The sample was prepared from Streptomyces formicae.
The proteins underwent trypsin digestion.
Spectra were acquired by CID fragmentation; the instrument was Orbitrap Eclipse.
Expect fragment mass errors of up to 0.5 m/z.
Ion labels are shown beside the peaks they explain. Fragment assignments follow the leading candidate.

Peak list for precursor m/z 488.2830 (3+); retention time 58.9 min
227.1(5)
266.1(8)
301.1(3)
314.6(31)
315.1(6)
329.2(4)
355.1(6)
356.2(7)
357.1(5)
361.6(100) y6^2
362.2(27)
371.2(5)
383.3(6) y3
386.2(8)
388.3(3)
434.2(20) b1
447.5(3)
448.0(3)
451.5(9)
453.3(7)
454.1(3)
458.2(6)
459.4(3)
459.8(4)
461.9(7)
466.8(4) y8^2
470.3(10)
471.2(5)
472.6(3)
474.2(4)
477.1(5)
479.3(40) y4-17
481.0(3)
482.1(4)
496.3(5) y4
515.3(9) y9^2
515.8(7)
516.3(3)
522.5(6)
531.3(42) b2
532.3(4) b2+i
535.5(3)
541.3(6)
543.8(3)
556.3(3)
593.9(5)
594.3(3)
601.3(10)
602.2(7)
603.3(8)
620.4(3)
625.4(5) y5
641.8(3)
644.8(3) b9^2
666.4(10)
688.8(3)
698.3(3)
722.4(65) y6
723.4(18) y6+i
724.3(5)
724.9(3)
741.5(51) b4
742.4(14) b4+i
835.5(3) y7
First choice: (+304.21)-EPPLPEIHAR
Posterior probability: 99%
Competing matches: -
Modified residues: a TMTpro tag on the N-terminus; Mass error: +0.5 ppm; Explained intensity: 58%; Bonds covered: 8 of 9; Protein: Cys-tRNA(Pro) deacylase YbaK (KY5_7030, A0A291QKF2); Observed mass: 1461.827 Da